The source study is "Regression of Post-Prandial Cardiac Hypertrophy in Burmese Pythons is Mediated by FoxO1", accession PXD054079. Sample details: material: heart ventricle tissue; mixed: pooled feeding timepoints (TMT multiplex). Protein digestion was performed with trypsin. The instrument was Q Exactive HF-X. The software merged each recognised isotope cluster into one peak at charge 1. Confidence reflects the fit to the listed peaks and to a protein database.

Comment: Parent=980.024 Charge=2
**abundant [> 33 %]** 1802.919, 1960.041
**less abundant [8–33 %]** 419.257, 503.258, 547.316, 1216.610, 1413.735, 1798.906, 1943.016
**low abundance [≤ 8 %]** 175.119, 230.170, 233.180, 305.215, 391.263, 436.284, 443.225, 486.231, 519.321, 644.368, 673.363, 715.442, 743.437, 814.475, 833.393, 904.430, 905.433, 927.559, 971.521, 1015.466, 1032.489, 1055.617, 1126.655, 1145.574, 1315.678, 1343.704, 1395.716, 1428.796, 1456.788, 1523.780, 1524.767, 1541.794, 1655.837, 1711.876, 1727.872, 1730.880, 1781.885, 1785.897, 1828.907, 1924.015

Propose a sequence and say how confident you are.
1) (+304.21)-NQPVALQAC(+57.02)GLPSGSR - confident, 99%

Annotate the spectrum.
mz,ion
175.119,y1
503.258,y5
673.363,y7
833.393,y8
904.430,y9
1032.489,y10
1145.574,y11
1216.610,y12
1315.678,y13
419.257,b1
547.316,b2
644.368,b3
743.437,b4
814.475,b5
927.559,b6
1055.617,b7
1126.655,b8
1343.704,b10
1456.788,b11
486.231,y5-NH3
1015.466,y10-NH3
1395.716,y14-NH3
391.263,a1
519.321,a2
715.442,a4
1428.796,a11
305.215,tag ion

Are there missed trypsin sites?
No missed cleavages.

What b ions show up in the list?
b1, b2, b3, b4, b5, b6, b7, b8, b10 and b11.

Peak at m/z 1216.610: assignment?
Identity of m/z 1216.610: y12 - the last 12 residues (ALQACGLPSGSR), charge 1+.